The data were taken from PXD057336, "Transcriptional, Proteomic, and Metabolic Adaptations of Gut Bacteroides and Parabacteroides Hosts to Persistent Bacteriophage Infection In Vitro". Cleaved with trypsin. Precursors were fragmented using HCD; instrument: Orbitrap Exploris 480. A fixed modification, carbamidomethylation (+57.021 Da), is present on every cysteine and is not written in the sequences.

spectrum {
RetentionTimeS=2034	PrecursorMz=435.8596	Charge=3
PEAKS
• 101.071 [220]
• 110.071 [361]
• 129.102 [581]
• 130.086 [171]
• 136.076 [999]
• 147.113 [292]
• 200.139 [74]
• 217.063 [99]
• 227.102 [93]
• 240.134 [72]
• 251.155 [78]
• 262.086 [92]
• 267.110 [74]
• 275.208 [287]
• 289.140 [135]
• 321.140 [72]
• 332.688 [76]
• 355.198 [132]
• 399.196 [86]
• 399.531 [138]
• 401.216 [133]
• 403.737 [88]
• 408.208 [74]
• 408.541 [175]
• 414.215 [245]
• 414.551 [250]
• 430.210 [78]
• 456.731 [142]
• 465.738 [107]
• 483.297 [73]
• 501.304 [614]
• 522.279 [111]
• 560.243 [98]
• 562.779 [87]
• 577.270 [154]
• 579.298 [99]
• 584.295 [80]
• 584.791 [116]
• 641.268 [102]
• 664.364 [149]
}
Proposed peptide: YDRMVM[+15.9949]AEM[+15.9949]K, 50%; else something unlisted, 50%
Marked peaks: 129.10 -> y1-H2O; 130.09 -> y1-NH3; 136.08 -> Y immonium; 147.11 -> y1; 321.14 -> y5^2+; 641.27 -> y5